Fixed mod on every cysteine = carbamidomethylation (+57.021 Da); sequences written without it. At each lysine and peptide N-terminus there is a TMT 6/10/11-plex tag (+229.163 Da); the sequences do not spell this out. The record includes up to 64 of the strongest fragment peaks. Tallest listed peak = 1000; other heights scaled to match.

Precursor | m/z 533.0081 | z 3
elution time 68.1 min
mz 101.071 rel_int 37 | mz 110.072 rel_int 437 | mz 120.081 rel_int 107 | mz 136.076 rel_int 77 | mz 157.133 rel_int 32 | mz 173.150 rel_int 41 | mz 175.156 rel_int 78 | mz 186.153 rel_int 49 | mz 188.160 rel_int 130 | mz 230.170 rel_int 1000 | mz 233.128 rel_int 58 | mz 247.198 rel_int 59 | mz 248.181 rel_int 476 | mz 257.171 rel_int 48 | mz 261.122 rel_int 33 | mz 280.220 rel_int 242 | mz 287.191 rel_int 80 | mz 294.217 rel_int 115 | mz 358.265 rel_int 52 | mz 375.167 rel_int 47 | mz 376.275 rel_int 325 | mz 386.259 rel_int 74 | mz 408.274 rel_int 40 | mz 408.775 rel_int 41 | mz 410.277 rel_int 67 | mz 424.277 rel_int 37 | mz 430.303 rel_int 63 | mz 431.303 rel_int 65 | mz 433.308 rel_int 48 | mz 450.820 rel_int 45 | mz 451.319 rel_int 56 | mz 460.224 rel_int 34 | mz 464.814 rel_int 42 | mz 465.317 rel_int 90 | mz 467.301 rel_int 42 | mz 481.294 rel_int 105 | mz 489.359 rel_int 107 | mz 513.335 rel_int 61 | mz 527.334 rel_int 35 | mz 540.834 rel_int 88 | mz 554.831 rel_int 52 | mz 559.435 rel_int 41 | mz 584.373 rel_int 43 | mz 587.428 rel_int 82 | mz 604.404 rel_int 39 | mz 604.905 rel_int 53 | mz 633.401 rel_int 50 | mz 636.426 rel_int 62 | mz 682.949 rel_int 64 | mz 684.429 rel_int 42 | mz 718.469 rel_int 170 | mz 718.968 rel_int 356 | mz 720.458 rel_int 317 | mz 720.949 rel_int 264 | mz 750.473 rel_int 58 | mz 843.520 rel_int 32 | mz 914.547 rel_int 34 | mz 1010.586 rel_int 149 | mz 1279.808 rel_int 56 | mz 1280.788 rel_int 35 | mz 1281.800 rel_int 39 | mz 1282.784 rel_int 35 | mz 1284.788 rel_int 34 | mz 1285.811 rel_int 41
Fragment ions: 120.081 (immonium F) | 136.076 (immonium Y) | 230.170 (whole tag) | 294.217 (b(1)²⁺) | 358.265 (y(1)-H2O) | 376.275 (y(1)) | 424.277 (b(3)²⁺) | 481.294 (b(4)²⁺) | 489.359 (y(2)) | 527.334 (parent-NH3³⁺) | 554.831 (b(5)²⁺) | 559.435 (a(1)) | 587.428 (b(1)) | 636.426 (y(3)) | 750.473 (y(4)) | 1010.586 (y(6))
Peptide: KPYNFLK
Confidence: 0.98
Modified residues: only the fixed ones
Precursor mass error: +1.1 ppm
Intensity explained: 35%
Bonds covered: 5 of 6
Precursor neutral mass: 1596.002 Da

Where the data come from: Sample organism: Bos taurus. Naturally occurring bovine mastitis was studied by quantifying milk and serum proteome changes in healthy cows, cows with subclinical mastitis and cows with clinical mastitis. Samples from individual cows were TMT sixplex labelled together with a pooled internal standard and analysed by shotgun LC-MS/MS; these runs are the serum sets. The enzyme used for digestion was trypsin. The experiment used Q Exactive as its mass spectrometer.